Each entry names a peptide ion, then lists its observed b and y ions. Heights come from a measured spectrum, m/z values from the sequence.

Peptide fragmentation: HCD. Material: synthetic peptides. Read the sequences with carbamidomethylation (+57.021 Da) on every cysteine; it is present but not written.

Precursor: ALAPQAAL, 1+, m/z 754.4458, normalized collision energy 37
132.102	15	y1
185.128	95	b2
203.139	20	y2
256.166	40	b3
353.218	5	b4
402.235	15	y4
481.277	25	b5
499.287	100	y5
552.314	15	b6
570.325	5	y6

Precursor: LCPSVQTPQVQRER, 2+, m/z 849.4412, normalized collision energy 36
175.119	30	y1
274.122	45	b2
304.162	3	y2
456.754	9	y7++
460.263	2	y3
507.278	8	y8++
571.307	9	y9++
620.841	7	y10++
712.884	100	y12++
792.899	30	y13++
912.501	24	y7
1013.549	7	y8
1141.607	13	y9
1424.760	14	y12
1523.763	2	b13

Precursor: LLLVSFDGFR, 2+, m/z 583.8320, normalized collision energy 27
175.119	2	y1
227.175	84	b2
340.259	40	b3
379.209	13	y3
439.328	5	b4
470.748	6	y8++
494.236	6	y4
526.360	2	b5
527.290	1	y9++
641.304	16	y5
728.336	100	y6
827.405	67	y7
940.489	82	y8
1053.573	6	y9

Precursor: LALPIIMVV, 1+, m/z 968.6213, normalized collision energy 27
185.128	6	b2
298.213	11	b3
395.265	35	b4
461.279	5	y4
508.349	100	b5
621.433	58	b6
671.416	69	y6
752.474	56	b7
784.500	13	y7
851.542	43	b8

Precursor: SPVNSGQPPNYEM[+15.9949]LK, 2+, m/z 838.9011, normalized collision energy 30
185.092	14	b2
260.197	3	y2
284.160	13	b3
398.203	13	b4
407.232	5	y3
485.235	5	b5
504.247	6	y8++
542.257	8	b6
670.315	24	b7
795.385	3	y14++
910.434	8	y7
1007.487	100	y8
1192.567	8	y10
1279.599	8	y11
1393.642	11	y12

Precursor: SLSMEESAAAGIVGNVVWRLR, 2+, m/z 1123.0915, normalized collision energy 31
175.119	59	y1
201.123	14	b2
288.155	10	b3
634.883	10	y11++
670.401	12	y12++
705.920	12	y13++
741.439	10	y14++
764.313	12	b7
784.955	100	y15++
849.476	88	y16++
913.997	15	y17++
942.563	9	y7
979.517	21	y18++
999.585	9	y8
1023.033	27	y19++
1079.576	13	y20++
1268.759	13	y11
1339.796	13	y12
1410.833	17	y13
1568.902	10	y15

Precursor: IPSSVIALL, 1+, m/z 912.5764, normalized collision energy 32
211.144	16	b2
298.176	10	b3
385.208	16	b4
484.277	100	b5
597.361	32	b6
668.398	74	b7
781.482	12	b8
799.492	10	y8

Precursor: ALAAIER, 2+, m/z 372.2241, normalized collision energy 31
175.119	22	y1
185.128	28	b2
256.166	9	b3
304.162	6	y2
417.246	13	y3
488.283	30	y4
559.320	100	y5
672.404	3	y6

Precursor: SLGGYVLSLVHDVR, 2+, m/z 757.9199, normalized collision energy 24
175.119	12	y1
201.123	12	b2
258.145	4	b3
274.187	73	y2
315.166	9	b4
389.214	12	y3
478.230	22	b5
519.309	8	y9++
526.273	37	y4
577.298	19	b6
600.840	11	y10++
625.342	31	y5
629.351	13	y11++
657.862	72	y12++
690.382	8	b7
714.404	8	y13++
738.426	21	y6
777.414	4	b8
825.458	74	y7
890.498	5	b9
938.542	100	y8
989.567	6	b10
1037.610	51	y9
1126.625	7	b11
1200.674	8	y10
1241.652	41	b12
1257.695	5	y11
1314.716	23	y12
1340.721	5	b13

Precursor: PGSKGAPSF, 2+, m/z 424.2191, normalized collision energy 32
155.081	16	b2
166.086	100	y1
242.114	19	b3
249.637	5	b6++
253.118	25	y2
298.164	22	b7++
341.680	12	b8++
350.171	59	y3
370.208	26	b4
421.208	5	y4
427.230	7	b5
498.267	73	b6
606.325	6	y6
682.352	24	b8
693.357	6	y7
750.378	45	y8

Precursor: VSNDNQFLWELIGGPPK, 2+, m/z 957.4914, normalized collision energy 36
147.113	5	y1
187.108	7	b2
244.166	28	y2
301.151	1	b3
341.218	100	y3
398.240	36	y4
416.178	6	b4
455.261	81	y5
530.221	7	b5
568.345	30	y6
658.279	3	b6
681.429	22	y7
805.348	1	b7
810.472	22	y8
996.551	28	y9
1109.635	17	y10
1256.704	10	y11
1384.762	2	y12

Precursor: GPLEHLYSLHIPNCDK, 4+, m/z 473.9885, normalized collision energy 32
147.113	5	y1
155.081	12	b2
262.140	2	y2
317.137	19	y5++
373.679	2	y6++
383.201	3	b10+++
416.201	2	y10+++
422.170	11	y3
442.208	6	y7++
498.750	2	y8++
499.582	8	y12+++
534.267	4	b5
536.213	11	y4
542.266	5	y9++
542.596	2	y13+++
574.298	7	b10++
580.291	9	y14+++
612.642	2	y15+++
623.798	10	y10++
633.266	100	y5
647.351	3	b6
680.340	6	y11++
746.350	12	y6
748.869	3	y12++
810.414	2	b7
883.409	2	y7
897.446	4	b8
1010.531	8	b9

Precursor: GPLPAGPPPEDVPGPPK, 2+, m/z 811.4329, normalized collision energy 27
155.081	7	b2
268.166	4	b3
341.218	3	y3
365.218	1	b4
398.240	1	y4
436.255	4	b5
493.277	11	b6
495.293	12	y5
516.772	3	y10++
565.298	15	y11++
590.330	2	b7
593.809	9	y12++
594.361	4	y6
629.327	1	y13++
677.854	100	y14++
734.396	5	y15++
935.483	4	y9
1028.505	2	b11
1032.536	10	y10
1127.573	4	b12
1129.589	23	y11
1186.610	13	y12
1257.647	5	y13
1354.700	11	y14
1467.784	1	y15

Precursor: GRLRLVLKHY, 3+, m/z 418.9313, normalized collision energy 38
182.081	52	y1
214.130	15	b2
242.161	33	b4++
298.703	7	b5++
319.140	40	y2
327.214	5	b3
348.237	12	b6++
404.779	8	b7++
468.827	100	b8++
483.315	4	b4
537.356	3	b9++
695.468	4	b6
808.552	26	b7
936.647	14	b8